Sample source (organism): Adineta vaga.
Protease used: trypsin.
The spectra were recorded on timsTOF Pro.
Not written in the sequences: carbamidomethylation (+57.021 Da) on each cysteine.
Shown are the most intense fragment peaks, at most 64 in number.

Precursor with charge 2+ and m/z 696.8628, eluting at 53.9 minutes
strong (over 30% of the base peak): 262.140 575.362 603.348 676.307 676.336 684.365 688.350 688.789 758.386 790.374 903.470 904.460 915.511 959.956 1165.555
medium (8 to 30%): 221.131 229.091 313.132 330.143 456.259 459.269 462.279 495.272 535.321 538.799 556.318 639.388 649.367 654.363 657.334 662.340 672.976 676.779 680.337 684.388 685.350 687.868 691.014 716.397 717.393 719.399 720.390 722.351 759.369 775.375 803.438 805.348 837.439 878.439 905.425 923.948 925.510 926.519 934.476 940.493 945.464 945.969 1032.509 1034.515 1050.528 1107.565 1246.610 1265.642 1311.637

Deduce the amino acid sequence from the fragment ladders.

Given a precursor m/z of 696.8628 and a charge of 2+, the neutral mass equals 1391.711 Da.

The y ions, taken from the C-terminus, build up from water plus a proton (19.018):
y2 262.140: +243.122 = a gap that may be D + K, or R + S (this step gives no order)
y? 676.336: +414.196 = unidentified residues
y? 790.374: +114.038 = N
y? 1050.528: +260.154 = a gap that may be F + L/I (this step gives no order)
y? 1165.555: +115.027 = D
Remaining mass between the last y ion and MH+: 227.16 = a gap that may be K + V (this step gives no order)

b series, read from the N-terminus, starting from a proton (1.007):
b? 603.348: +602.341 = unidentified residues
b? 717.393: +114.045 = N
b? 903.470: +186.077 = W
b? 1032.509: +129.039 = E
b? 1246.610: +214.101 = a gap that may be D + V (this step gives no order)
Last b ion to MH+ minus water: 128.10 = K

The complement of y 262.140 lies 99.08 from b 1032.509: V
The complement of y 262.140 lies 115.02 from b 1246.610: D

That gives [227.16 Da]D[260.154 Da]NWEVDK; these steps do not settle the rest.

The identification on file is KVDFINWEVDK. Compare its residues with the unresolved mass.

KV weighs 227.163, for the gap of 227.16.
FI weighs 260.152, for the gap of 260.154.
Total: 1391.709 Da calculated, 1391.711 Da from the precursor.

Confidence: 0.99
Peak labels: 262.140 y2; 603.348 b5; 676.336 y5; 688.350 precursor-NH3++; 717.393 b6; 790.374 y6; 903.470 b7; 1032.509 b8; 1050.528 y8; 1165.555 y9; 1246.610 b10